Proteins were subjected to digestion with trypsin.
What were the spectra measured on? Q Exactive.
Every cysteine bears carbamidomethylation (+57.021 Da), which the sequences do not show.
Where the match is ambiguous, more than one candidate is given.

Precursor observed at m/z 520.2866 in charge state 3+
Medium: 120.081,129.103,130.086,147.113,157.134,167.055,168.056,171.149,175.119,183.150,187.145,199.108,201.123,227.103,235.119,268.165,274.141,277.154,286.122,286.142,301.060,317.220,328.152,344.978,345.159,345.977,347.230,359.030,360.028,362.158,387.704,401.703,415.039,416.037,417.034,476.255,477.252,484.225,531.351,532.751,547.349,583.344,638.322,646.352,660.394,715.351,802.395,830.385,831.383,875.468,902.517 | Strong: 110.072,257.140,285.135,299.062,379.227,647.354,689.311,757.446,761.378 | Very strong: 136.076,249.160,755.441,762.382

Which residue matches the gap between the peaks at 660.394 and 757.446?
Taking the difference yields 97.052, in agreement with proline (P), residue mass 97.053.

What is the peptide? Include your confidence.
SHHNVGGLPETLGLK, 90%

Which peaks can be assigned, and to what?
147.113 -> y(1), 317.220 -> y(3), 531.351 -> y(5), 660.394 -> y(6), 757.446 -> y(7), 379.227 -> y(7)²⁺, 362.158 -> b(3), 689.311 -> b(7), 345.159 -> b(7)²⁺, 802.395 -> b(8), 401.703 -> b(8)²⁺, 129.103 -> y(1)-H2O, 130.086 -> y(1)-NH3, 268.165 -> int. GLP, 328.152 -> int. PET, 110.072 -> immonium H

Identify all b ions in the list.
b3, b7 and b8.

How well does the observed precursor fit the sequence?
The calculated m/z equals 520.2827; accordingly, the error equals +7.5 ppm.

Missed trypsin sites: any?
No.